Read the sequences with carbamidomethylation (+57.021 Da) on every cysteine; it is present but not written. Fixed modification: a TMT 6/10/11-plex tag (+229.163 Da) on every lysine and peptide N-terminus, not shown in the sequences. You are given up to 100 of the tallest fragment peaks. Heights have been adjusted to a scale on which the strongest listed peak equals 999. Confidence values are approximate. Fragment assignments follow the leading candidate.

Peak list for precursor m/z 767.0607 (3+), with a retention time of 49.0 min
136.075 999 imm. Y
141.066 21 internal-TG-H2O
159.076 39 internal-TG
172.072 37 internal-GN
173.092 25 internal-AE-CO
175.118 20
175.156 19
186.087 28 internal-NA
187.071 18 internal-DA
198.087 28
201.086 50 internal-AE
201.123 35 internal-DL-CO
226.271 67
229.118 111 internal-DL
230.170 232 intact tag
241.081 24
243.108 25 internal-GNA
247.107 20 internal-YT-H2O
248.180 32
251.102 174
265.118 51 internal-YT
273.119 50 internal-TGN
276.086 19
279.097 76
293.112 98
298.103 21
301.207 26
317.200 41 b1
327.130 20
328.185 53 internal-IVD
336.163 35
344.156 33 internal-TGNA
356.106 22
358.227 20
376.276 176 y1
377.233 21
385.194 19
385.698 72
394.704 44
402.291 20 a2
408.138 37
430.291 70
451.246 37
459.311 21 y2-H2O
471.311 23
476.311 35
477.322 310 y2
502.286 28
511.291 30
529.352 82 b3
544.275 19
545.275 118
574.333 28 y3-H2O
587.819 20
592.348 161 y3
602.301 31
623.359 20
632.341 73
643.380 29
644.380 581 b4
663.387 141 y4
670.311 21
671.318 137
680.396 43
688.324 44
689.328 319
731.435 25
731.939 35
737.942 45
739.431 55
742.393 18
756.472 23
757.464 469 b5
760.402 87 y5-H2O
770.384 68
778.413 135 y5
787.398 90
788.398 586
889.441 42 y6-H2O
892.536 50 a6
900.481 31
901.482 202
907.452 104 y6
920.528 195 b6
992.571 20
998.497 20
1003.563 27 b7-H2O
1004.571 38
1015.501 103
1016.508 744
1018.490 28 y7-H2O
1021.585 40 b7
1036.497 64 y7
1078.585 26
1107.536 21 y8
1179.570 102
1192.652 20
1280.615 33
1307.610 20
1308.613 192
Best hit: SIVDLYTGNAEEDADTK, probability 99%
Mods: only the fixed ones | Calculated mass: 2298.1633 Da | Precursor mass error: -1.3 ppm | Intensity explained: 51% | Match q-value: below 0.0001 | Species: Homo sapiens | Residues the ladder does not order: I2-V3, G8-N9

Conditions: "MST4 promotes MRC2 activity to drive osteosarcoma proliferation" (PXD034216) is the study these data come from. The sample originates from Homo sapiens. The sample: strain: SaOS-2; material: osteosarcoma cells; tmt mix: MST4 overexpression and empty vector control, three replicates each. Proteolysis was carried out with trypsin. Which instrument and fragmentation? Orbitrap Fusion and HCD.